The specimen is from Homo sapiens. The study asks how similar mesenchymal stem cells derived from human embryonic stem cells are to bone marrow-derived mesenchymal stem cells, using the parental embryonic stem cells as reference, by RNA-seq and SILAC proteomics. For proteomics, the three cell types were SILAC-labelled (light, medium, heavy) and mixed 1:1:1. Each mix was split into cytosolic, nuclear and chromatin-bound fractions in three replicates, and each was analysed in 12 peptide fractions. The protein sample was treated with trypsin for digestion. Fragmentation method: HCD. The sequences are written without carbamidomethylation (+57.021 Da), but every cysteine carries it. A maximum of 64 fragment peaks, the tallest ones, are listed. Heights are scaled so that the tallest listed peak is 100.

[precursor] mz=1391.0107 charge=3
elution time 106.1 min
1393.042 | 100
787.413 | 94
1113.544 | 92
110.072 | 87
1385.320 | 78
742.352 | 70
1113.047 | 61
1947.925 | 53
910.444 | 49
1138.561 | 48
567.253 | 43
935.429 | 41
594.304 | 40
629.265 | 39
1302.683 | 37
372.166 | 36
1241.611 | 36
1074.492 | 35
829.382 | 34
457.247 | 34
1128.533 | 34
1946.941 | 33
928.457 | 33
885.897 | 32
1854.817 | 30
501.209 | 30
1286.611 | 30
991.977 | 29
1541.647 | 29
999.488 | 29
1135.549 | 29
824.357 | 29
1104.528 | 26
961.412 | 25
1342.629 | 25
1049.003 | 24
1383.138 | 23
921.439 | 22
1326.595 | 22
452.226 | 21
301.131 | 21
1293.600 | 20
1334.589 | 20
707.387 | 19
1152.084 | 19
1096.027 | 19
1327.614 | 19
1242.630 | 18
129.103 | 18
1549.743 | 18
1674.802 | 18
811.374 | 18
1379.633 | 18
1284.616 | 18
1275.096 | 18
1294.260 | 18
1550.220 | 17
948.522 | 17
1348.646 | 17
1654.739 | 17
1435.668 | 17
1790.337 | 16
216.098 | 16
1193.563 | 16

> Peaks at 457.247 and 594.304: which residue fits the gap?
They sit 137.057 apart, and that matches histidine (H) (residue mass 137.059).

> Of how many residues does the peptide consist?
The peptide is 35 residues long.

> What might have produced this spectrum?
{"NTVHDQEHIMEHLEGVINKPEAEMSPQELQLHYFK": "near certain, 99%"}

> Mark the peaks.
457.247 (y3), 594.304 (y4), 707.387 (y5), 948.522 (y7), 1302.683 (y10), 1946.941 (y16), 216.098 (b2), 452.226 (b4), 567.253 (b5), 824.357 (b7), 961.412 (b8), 1074.492 (b9), 1334.589 (b11), 885.897 (b15++), 935.429 (b16++), 991.977 (b17++), 1049.003 (b18++), 1113.047 (b19++), 129.103 (y1-H2O), 1104.528 (b19-NH3++), 1383.138 (b24-NH3++), 1385.320 (prec-NH3+++), 110.072 (immonium H), 1113.544 (b19++ M+1)